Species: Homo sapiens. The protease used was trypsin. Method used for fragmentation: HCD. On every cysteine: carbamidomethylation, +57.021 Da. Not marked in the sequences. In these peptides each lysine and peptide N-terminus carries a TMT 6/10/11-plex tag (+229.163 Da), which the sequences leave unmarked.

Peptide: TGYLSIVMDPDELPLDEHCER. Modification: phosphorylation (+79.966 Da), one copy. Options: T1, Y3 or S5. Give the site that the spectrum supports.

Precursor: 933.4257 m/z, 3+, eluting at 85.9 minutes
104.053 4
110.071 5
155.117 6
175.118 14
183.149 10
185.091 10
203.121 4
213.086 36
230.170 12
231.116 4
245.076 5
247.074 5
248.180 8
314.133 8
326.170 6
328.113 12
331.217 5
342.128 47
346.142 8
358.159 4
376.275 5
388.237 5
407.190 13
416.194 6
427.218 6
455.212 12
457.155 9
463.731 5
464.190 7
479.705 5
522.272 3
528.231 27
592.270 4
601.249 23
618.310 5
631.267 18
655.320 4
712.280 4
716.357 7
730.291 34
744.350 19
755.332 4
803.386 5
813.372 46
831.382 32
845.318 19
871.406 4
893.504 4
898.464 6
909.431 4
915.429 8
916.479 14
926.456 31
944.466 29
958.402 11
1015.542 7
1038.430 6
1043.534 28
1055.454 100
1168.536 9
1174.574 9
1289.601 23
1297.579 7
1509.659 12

The modified residue is Y3: TGY(ph)LSIVMDPDELPLDEHCER. Take b(1) at 331.217 and b(2) at 388.237: this evidence fits Y3 and not T1. The site that agrees with b(3) at 631.267 and b(4) at 744.350 is Y3 and not S5.

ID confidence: near certain
Ions assigned:
immonium M: 104.053
immonium H: 110.071
y(1): 175.118
DP-CO internal: 185.091
VM-CO internal: 203.121
DP internal: 213.086
tag ion: 230.170
VM internal: 231.116
DE internal: 245.076
MD internal: 247.074
PLD internal: 326.170
DPD internal: 328.113
b(1): 331.217
PDE internal: 342.128
VMD internal: 346.142
DEL internal: 358.159
b(2): 388.237
PDEL internal: 455.212
DPDE internal: 457.155
y(3): 464.190
y(7)(2+): 479.705
y(8)(2+): 528.231
PLDEH internal: 592.270
y(4): 601.249
b(3): 631.267
y(5)-H2O: 712.280
a(4): 716.357
y(5): 730.291
b(4): 744.350
y(12)(2+): 755.332
a(5): 803.386
b(5)-H2O: 813.372
b(5): 831.382
y(6): 845.318
b(6)-H2O: 926.456
b(6): 944.466
y(7): 958.402
a(7): 1015.542
y(8)-NH3: 1038.430
b(7): 1043.534
y(8): 1055.454
y(9): 1168.536
b(8): 1174.574
b(9): 1289.601
y(10): 1297.579
y(12): 1509.659